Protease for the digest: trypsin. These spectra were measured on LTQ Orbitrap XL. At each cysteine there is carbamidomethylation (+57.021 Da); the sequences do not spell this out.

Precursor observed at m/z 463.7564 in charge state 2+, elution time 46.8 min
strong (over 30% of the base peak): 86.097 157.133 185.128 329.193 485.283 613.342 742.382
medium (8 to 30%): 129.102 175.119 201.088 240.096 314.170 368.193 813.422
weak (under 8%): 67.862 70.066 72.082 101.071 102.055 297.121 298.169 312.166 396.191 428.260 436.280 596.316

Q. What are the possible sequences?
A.
- LAEQGVPGR | near certain, 99%

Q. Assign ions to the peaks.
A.
- 329.193: y3
- 86.097: L/I immonium
- 485.283: y5
- 157.133: a2
- 185.128: b2
- 613.342: y6
- 742.382: y7
- 813.422: y8
- 201.088: internal-AE
- 314.170: b3
- 175.119: y1
- 102.055: E immonium
- 596.316: y6-NH3
- 101.071: Q immonium
- 70.066: P immonium
- 312.166: y3-NH3
- 72.082: V immonium
- 428.260: y4

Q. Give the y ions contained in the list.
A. y1, y3, y4, y5, y6, y7 and y8.

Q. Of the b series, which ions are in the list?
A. b2 and b3.

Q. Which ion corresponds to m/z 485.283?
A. m/z 485.283 is y5: the last 5 residues (GVPGR), charge 1+.